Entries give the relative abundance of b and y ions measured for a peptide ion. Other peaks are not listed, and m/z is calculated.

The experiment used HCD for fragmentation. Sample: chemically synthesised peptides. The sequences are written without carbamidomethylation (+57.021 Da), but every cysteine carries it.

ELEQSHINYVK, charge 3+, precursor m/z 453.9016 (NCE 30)
147.113	89	y1
243.134	17	b2
246.181	26	y2
387.219	46	y6++
409.245	20	y3
430.735	100	y7++
494.764	24	y8++
523.287	46	y4
559.285	48	y9++
615.828	4	y10++
636.372	50	y5
773.430	22	y6
860.462	28	y7

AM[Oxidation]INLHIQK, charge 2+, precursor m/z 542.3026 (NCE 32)
147.113	67	y1
219.080	93	b2
275.171	26	y2
332.164	9	b3
348.679	1	b6++
376.724	4	y6++
388.255	29	y3
433.266	16	y7++
446.207	12	b4
506.784	20	y8++
525.314	43	y4
559.291	8	b5
638.398	27	y5
696.350	18	b6
752.441	68	y6
809.434	9	b7
865.525	100	y7
937.492	8	b8

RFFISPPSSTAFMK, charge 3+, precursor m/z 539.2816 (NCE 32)
147.113	10	y1
278.153	6	y2
304.177	2	b2
326.184	2	b5++
425.222	8	y3
434.715	17	y8++
451.245	31	b3
483.242	58	y9++
496.259	6	y4
564.329	36	b4
597.307	6	y5
651.361	100	b5
684.339	9	y6
771.371	24	y7
868.423	73	y8
965.476	15	y9

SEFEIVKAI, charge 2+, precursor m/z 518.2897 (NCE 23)
132.102	17	y1
203.139	22	y2
217.082	100	b2
331.234	36	y3
364.150	21	b3
410.252	67	y7++
417.224	3	b7++
430.302	35	y4
452.742	9	b8++
474.774	2	y8++
493.193	25	b4
543.386	44	y5
606.277	18	b5
672.429	47	y6
705.345	18	b6
819.497	99	y7
833.440	5	b7
904.477	27	b8

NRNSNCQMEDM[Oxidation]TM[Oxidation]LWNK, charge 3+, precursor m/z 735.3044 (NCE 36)
147.113	28	y1
261.156	75	y2
271.151	20	b2
293.638	25	b5++
373.654	34	b6++
385.194	16	b3
447.235	66	y3
472.226	23	b4
560.319	38	y4
586.269	100	b5
746.300	44	b6
808.402	9	y6
874.358	69	b7
1005.399	15	b8
1070.464	14	y8
1134.442	9	b9
1249.469	7	b10

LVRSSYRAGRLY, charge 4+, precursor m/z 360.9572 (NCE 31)
182.081	30	y1
295.165	1	y2
382.888	1	b10+++
410.223	12	y10+++
443.246	100	y11+++
449.748	2	y7++
493.264	2	y8++
508.288	10	y4
536.780	8	y9++
579.325	5	y5

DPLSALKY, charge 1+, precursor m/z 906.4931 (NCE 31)
182.081	28	y1
213.087	22	b2
310.176	72	y2
326.171	58	b3
413.203	47	b4
423.260	22	y3
484.240	86	b5
494.297	22	y4
581.329	36	y5
597.324	100	b6
694.413	8	y6
791.466	81	y7

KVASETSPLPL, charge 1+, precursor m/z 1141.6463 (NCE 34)
228.171	3	b2
229.155	94	y2
299.208	8	b3
342.239	5	y3
386.240	9	b4
439.292	16	y4
515.282	22	b5
526.324	8	y5
616.330	24	b6
627.371	2	y6
703.362	86	b7
800.415	15	b8
843.446	1	y8
913.499	100	b9
1010.552	4	b10